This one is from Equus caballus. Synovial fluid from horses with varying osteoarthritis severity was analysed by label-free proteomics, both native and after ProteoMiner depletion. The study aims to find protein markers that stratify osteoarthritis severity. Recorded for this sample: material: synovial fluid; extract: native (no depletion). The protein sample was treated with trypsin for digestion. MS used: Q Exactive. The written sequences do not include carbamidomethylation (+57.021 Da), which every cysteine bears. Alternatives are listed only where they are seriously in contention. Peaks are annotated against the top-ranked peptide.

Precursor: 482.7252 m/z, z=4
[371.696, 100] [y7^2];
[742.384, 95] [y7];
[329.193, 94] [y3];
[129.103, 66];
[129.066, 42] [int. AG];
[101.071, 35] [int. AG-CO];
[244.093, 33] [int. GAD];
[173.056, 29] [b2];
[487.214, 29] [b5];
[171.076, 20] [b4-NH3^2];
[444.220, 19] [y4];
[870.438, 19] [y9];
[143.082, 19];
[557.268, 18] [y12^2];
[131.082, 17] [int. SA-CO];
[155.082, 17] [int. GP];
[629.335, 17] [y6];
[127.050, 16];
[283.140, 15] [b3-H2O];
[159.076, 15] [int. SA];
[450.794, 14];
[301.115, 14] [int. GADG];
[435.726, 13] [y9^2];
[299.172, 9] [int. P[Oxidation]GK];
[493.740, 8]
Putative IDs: {"GDKGEP[Oxidation]GSAGADGAP[Oxidation]GKDGPR": "outside chance"}
Measured neutral mass: 1926.872 Da